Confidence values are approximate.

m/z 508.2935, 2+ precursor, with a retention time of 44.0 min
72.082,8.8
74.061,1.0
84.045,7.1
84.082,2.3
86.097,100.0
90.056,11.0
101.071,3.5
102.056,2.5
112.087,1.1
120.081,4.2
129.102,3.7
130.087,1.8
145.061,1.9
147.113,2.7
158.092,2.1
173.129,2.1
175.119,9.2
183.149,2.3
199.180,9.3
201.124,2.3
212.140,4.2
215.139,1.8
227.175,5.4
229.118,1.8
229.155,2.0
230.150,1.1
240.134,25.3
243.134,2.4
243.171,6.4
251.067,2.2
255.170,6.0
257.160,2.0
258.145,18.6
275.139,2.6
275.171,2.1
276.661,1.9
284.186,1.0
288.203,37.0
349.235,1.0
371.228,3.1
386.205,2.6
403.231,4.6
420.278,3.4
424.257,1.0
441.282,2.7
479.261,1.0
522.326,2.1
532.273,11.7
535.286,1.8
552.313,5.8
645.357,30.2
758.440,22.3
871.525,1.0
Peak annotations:
- 175.119: y1
- 288.203: y2
- 403.231: y3
- 532.273: y4
- 645.357: y5
- 758.440: y6
- 871.525: y7
- 145.061: b2
- 258.145: b3
- 371.228: b4
- 158.092: y1-NH3
- 386.205: y3-NH3
- 240.134: b3-H2O
- 230.150: a3
- 173.129: SI-CO internal
- 199.180: IL-CO internal
- 201.124: SI internal
- 215.139: LE-CO internal
- 227.175: IL internal
- 229.118: DL internal
- 243.134: LE internal
- 84.045: imm. E-H2O
- 86.097: imm. L/I
- 102.056: imm. E
- 112.087: imm. R-NH3
Interpretation: GSILLEDLR
Est. probability: 99%
Modified residues: none | Elemental formula: C44H78N12O15 | Matched intensity: 77% | Source protein: NADH-quinone oxidoreductase subunit K (nuoK, Q1DDD0) | Protein's organism: Myxococcus xanthus | Neutral mass: 1014.572 Da | Order not shown by the fragments: G1-S2

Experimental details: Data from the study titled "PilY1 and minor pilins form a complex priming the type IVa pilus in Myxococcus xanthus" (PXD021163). Species sampled: Myxococcus xanthus DK 1622. Sample conditions: strain: DK1622 derivative. Protein digestion was performed with trypsin. The mass spectrometer used for acquisition was Q Exactive.